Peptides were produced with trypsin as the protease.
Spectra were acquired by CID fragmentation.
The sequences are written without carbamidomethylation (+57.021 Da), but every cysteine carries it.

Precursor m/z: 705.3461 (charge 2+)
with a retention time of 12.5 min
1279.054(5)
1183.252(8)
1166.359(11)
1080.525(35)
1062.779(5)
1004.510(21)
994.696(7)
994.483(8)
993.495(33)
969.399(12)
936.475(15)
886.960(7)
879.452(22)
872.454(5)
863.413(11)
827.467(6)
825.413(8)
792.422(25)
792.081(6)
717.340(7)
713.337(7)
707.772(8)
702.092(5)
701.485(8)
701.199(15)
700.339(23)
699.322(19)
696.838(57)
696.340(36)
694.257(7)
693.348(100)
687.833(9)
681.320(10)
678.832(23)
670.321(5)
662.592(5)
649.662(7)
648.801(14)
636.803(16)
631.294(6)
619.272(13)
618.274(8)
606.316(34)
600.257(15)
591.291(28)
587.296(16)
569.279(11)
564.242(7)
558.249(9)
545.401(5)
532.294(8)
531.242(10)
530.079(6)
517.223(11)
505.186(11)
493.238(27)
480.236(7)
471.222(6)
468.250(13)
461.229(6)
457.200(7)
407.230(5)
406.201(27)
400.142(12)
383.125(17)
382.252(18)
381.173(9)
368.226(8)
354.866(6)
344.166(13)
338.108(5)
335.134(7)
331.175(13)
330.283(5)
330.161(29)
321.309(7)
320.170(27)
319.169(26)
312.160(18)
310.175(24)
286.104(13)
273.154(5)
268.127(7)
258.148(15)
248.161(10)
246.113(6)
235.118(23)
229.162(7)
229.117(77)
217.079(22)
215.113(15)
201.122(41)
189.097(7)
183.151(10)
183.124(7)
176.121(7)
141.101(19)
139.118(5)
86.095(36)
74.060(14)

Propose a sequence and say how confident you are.
LDTSGGSVSLSSSGR 0.99

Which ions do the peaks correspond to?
{"693.348": "y7", "229.117": "b2", "696.838": "prec-NH3^2", "201.122": "a2", "86.095": "imm. L/I", "696.340": "prec-H2O^2", "1080.525": "y12", "606.316": "y6", "993.495": "y11", "330.161": "b3", "591.291": "y13^2", "406.201": "y4", "493.238": "y5", "319.169": "y3", "792.422": "y8", "879.452": "y9", "699.322": "b8-H2O", "312.160": "b3-H2O", "215.113": "y2-NH3", "936.475": "y10", "600.257": "b7-H2O", "74.060": "imm. T", "648.801": "y14^2", "531.242": "b6", "618.274": "b7", "717.340": "b8"}

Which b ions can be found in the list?
b2, b3, b6, b7 and b8.

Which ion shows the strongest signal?
m/z 693.348 is labelled y7, which refers to the last 7 residues (SLSSSGR), charge 1+.